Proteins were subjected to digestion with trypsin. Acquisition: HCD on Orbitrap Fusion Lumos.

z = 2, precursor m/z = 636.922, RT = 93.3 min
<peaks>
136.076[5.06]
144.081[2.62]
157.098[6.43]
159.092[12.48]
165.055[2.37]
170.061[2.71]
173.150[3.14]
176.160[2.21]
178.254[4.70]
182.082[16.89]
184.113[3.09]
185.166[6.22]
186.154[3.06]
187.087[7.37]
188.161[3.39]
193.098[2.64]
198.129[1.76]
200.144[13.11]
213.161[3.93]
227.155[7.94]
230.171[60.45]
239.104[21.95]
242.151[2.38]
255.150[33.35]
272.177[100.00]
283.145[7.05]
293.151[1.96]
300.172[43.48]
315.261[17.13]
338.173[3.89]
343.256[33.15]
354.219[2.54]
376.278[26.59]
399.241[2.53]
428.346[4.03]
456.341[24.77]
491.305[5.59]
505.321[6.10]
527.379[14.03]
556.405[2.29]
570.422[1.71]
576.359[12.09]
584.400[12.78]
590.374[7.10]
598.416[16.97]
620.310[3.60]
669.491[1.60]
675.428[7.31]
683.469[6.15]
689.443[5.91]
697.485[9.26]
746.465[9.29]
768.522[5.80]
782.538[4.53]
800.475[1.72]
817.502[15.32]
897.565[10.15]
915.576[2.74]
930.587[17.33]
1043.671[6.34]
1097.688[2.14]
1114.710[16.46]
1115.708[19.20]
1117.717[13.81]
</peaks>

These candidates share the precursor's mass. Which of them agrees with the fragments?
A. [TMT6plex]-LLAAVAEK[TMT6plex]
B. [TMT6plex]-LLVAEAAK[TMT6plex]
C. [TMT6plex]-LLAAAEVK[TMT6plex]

The answer is A, [TMT6plex]-LLAAVAEK[TMT6plex]. Matches (b and y ions) = 14 for A, 6 for B and 10 for C.

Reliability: secure
Peak assignments: {"230.171": "intact tag", "242.151": "internal AAV", "315.261": "a_1", "343.256": "b_1", "376.278": "y_1", "428.346": "a_2", "456.341": "b_2", "505.321": "y_2", "527.379": "b_3", "570.422": "a_4", "576.359": "y_3", "598.416": "b_4", "669.491": "a_5", "675.428": "y_4", "697.485": "b_5", "746.465": "y_5", "768.522": "b_6", "800.475": "y_6-NH3", "817.502": "y_6", "897.565": "b_7", "930.587": "y_7"}